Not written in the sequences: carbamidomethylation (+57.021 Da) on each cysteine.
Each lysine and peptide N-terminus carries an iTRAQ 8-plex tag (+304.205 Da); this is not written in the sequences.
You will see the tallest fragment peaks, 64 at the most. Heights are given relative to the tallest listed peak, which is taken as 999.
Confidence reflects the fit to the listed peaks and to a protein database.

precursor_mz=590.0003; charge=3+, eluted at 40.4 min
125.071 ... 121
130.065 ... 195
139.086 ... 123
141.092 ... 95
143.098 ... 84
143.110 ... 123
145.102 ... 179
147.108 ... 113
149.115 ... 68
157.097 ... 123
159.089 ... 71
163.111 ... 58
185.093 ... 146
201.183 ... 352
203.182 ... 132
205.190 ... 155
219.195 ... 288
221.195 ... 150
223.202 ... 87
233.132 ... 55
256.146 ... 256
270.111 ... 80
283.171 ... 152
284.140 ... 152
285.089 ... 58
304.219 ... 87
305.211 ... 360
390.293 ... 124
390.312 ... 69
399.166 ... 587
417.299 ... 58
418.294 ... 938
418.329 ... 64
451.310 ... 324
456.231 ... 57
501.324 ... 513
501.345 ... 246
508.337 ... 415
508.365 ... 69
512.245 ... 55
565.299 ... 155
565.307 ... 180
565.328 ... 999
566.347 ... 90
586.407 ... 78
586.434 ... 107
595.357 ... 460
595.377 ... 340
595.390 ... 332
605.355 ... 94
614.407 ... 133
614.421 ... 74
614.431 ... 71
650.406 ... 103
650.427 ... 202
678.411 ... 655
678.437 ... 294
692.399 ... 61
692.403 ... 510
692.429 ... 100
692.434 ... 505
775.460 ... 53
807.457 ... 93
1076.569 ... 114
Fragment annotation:
451.310 → y1
508.337 → y2
595.377 → y3
692.429 → y4
807.457 → y5
418.294 → b1
565.328 → b2
678.411 → b3
775.460 → b4
1076.569 → b6
390.293 → a1
650.427 → a3
399.166 → internal PWD
512.245 → internal LPWD
159.089 → W immonium
305.211 → intact tag
Ranked matches: {"IM(ox)LPWDPSGK": 0.99}
Modifications: oxidation on M2 | Precursor mass error: -3.4 ppm | Bond coverage: 9 of 9 | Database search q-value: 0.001 | Stretches of unproven order: none

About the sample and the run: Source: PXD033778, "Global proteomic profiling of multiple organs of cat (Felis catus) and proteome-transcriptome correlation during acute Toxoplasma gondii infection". The analysed material came from Felis catus. Proteins were proteolysed with trypsin. Data were collected on TripleTOF 5600.